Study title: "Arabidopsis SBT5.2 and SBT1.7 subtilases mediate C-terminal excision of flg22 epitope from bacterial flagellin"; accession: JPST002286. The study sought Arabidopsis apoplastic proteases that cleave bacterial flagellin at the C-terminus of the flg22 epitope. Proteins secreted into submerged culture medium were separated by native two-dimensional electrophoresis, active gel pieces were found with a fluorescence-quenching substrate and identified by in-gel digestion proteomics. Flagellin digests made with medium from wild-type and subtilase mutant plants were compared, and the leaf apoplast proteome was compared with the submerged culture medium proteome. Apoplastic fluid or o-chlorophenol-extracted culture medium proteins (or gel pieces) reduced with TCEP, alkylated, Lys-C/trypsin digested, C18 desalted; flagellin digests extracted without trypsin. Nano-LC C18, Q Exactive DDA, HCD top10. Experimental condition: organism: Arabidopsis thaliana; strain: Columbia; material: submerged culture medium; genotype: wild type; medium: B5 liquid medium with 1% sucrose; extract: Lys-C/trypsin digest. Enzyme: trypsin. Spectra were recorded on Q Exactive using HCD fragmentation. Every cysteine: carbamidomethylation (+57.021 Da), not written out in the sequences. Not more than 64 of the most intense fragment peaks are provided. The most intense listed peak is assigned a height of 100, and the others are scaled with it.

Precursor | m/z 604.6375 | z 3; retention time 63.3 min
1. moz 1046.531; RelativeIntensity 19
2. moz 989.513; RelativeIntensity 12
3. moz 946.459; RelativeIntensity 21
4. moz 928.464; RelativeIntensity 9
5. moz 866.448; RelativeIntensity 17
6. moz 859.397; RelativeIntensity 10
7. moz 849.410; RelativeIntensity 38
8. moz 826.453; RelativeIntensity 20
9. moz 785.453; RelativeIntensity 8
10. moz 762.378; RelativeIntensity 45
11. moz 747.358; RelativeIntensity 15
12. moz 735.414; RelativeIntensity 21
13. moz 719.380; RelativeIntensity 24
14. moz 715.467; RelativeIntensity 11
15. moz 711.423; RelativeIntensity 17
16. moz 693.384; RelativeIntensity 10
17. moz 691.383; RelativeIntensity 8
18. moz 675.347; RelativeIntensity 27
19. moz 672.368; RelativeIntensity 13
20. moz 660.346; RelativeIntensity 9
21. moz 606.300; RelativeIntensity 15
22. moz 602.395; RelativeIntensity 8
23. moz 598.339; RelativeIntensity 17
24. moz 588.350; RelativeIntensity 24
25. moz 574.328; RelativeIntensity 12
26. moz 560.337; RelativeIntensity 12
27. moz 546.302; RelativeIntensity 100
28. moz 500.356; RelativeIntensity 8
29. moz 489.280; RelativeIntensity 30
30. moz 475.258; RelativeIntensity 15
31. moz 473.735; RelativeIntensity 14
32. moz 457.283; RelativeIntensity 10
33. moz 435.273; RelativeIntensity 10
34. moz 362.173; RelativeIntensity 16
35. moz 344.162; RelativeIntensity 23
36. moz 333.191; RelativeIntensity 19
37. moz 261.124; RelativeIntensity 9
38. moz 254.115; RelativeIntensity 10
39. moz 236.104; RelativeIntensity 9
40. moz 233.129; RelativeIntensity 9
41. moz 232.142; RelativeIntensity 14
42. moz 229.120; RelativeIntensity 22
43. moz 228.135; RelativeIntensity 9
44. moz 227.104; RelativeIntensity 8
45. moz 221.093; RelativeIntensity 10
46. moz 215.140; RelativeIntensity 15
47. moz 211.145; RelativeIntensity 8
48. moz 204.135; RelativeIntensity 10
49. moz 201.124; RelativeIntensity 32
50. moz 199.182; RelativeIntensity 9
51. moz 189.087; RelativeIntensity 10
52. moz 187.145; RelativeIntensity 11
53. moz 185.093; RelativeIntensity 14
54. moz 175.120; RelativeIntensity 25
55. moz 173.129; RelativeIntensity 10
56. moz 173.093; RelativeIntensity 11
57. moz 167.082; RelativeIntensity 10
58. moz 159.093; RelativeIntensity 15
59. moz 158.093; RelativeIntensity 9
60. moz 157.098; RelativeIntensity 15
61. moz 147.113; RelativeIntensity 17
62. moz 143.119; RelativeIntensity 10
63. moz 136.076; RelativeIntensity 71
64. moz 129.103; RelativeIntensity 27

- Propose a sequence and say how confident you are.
  MPYTLLFPSSEGGVTGR
Reliability: 99%

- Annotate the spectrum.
  175.120 is y1+; 232.142 is y2+; 333.191 is y3+; 489.280 is y5+; 546.302 is y6+; 675.347 is y7+; 762.378 is y8+; 849.410 is y9+; 946.459 is y10+; 473.735 is y10++; 660.346 is y13++; 606.300 is b5+; 719.380 is b6+; 866.448 is b7+; 158.093 is y1-NH3+; 928.464 is y10-H2O+; 691.383 is a6+; 129.103 is internal GV-CO; 157.098 is internal GV; 167.082 is internal PS-H2O; 173.129 is internal VT-CO; 185.093 is internal PS; 187.145 is internal TL-CO; 201.124 is internal VT; 215.140 is internal TL; 233.129 is internal PY-CO; 261.124 is internal PY; 344.162 is internal PYT-H2O; 362.173 is internal PYT; 475.258 is internal PYTL; 735.414 is internal PYTLLF; 136.076 is immonium Y
Probable second peptide in the scan: YGYDLYIFR [z=2] - 221.093 is b2+; 435.273 is y3+; 598.339 is y4+; 711.423 is y5+; 826.453 is y6+; 989.513 is y7+; 1046.531 is y8+